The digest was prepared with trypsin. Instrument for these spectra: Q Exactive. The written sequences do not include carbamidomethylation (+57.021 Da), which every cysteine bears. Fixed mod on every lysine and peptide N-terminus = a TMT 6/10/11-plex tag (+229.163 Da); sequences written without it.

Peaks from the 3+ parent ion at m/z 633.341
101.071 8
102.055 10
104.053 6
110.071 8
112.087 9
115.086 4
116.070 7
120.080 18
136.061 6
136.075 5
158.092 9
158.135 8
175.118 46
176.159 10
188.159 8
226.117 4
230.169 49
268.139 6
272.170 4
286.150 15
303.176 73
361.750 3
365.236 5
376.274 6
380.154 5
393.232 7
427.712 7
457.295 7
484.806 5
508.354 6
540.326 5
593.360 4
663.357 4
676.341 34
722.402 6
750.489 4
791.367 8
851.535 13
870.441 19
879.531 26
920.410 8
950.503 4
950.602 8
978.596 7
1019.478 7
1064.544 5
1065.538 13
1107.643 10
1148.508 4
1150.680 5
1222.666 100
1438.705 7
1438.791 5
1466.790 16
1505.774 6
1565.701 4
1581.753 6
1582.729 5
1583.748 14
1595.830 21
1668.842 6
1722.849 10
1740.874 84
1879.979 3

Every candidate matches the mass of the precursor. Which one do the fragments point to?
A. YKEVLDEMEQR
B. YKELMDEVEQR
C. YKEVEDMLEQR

YKEVEDMLEQR, listed as C.

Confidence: very strong, 99%
Marked peaks: {"y1+": 175.118, "y2+": 303.176, "y5+": 676.341, "y6+": 791.367, "y7+": 920.410, "y8+": 1019.478, "y10+": 1505.774, "b1+": 393.232, "b2+": 750.489, "b3+": 879.531, "b4+": 978.596, "b5+": 1107.643, "b6+": 1222.666, "b8+": 1466.790, "b9+": 1595.830, "y1-NH3+": 158.092, "y2-NH3+": 286.150, "a1+": 365.236, "a3+": 851.535, "a4+": 950.602, "a8+": 1438.791, "Imm-Q": 101.071, "Imm-E": 102.055, "Imm-M": 104.053, "Imm-R-NH3": 112.087, "Imm-Y": 136.075, "whole tag": 230.169}